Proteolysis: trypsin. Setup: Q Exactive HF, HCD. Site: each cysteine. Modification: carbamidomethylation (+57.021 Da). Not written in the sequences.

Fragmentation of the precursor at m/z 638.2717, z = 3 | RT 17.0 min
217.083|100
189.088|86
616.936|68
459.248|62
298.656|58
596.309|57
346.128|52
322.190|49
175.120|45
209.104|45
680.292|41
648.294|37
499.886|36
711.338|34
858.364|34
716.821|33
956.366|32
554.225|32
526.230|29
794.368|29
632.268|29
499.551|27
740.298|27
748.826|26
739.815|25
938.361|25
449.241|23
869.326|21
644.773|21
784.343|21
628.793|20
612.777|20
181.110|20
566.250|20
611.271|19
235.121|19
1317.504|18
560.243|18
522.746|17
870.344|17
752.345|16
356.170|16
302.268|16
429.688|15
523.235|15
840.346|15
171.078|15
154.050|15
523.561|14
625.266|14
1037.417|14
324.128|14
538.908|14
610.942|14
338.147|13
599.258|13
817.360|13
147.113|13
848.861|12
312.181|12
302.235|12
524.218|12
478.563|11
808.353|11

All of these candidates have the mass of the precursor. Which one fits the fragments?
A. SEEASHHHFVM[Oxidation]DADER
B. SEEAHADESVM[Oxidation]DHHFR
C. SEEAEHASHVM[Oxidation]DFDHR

SEEAHADESVM[Oxidation]DHHFR, labeled B.

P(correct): 99%
Peak assignments: 175.120 y1, 181.110 internal AH-CO, 189.088 a2, 209.104 internal AH, 217.083 b2, 298.656 y4²⁺, 322.190 y2, 338.147 internal EAH, 346.128 b3, 356.170 y5²⁺, 429.688 y6²⁺, 459.248 y3, 522.746 y8²⁺, 523.235 y13³⁺, 526.230 a5, 554.225 b5, 566.250 y14³⁺, 596.309 y4, 612.777 y10-CH4SO²⁺, 616.936 p-CH4SO³⁺, 625.266 b6, 632.268 p-H2O³⁺, 644.773 y10²⁺, 648.294 y11-CH4SO²⁺, 680.292 y11²⁺, 711.338 y5, 716.821 y12-CH4SO²⁺, 739.815 y12-H2O²⁺, 740.298 b7, 748.826 y12²⁺, 752.345 y13-CH4SO²⁺, 784.343 y13²⁺, 840.346 y6-H2O, 848.861 y14²⁺, 858.364 y6, 869.326 b8, 938.361 b9-H2O, 956.366 b9, 1037.417 b10-H2O, 1317.504 b12